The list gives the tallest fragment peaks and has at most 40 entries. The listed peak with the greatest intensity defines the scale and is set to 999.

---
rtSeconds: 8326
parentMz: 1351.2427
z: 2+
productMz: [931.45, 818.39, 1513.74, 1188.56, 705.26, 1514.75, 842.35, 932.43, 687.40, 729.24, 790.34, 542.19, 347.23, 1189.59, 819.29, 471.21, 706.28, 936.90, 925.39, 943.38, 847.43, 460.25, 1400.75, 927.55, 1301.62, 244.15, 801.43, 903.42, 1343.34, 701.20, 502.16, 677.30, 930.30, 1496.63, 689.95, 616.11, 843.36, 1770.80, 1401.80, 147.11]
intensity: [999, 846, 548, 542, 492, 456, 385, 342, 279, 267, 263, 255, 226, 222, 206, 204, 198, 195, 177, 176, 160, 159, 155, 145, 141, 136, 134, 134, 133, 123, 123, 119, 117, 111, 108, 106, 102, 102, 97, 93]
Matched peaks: y1 at 147.11, b2 at 244.15, y3 at 347.23, y4 at 460.25, b4 at 471.21, b5 at 542.19, a6 at 677.30, y6 at 687.40, y12(2+) or b12(2+) at 701.20, b6 at 705.26, b6 M+1 at 706.28, a7 at 790.34, b7-17 at 801.43, b7 at 818.39, b7 M+1 at 819.29, y7 at 847.43, a8 at 903.42, b8 at 931.45, b8 M+1 at 932.43, y10 at 1188.56, y10 M+1 at 1189.59, b11 or y11 at 1301.62, y12 at 1400.75, y12 M+1 at 1401.80, b13 at 1513.74, y13 at 1514.75, y15 at 1770.80
What it could be:
1. KDQVAYLIQQNVIPPFC(cam)NLLTVK | 99%
Mods: carbamidomethylation on C17
Precursor mass error: +1.3 ppm
Intensity explained: 78%
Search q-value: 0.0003
From protein: Importin subunit alpha-3 (Kpna4, O35343)
Order taken from the database: K1-D2, Q3-V4, V12-I13, P14-F16, N18-L19, T21-V22

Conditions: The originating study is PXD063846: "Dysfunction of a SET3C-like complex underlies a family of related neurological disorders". The specimen is from Mus musculus. Sample details: material: cells; treatment: bait: wild-type EGFP-ANKRD11. Enzyme used for proteolysis: trypsin. The fragments were produced by HCD. MS2 resolution: low (0.5 m/z tolerance).